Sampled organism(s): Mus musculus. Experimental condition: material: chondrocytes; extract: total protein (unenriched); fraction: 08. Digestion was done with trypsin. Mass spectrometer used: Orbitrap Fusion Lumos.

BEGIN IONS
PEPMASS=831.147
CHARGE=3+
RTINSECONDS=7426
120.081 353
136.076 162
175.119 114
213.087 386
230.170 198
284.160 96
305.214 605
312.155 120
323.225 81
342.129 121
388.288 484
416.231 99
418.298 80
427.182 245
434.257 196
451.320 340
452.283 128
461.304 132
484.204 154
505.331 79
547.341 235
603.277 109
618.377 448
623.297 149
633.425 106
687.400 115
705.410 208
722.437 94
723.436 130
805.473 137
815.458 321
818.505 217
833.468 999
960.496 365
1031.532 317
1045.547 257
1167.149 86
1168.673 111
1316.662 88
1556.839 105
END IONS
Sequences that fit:
  [+304.2071]-FLSAIVSSVDK[+304.2071]IPYGMR [good]
Modified residues: a TMTpro tag on the N-terminus and a TMTpro tag on K11
Elemental formula: C102[13C]14H189N23[15N]4O30S
Matched intensity: 25%
Bonds covered: 6 of 16
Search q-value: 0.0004
Order not fixed by the main ion series: L2-A4, I5-V6, S7-D10, K11-I12, P13-M16
Fragment matches: tag ion 305.21, immonium F 120.08, b5-H2O 818.51, immonium Y 136.08, y5 623.30, b4 723.44, b1 452.28, y5^2+ 312.16, y1 175.12, y7 1168.67, y11 1556.84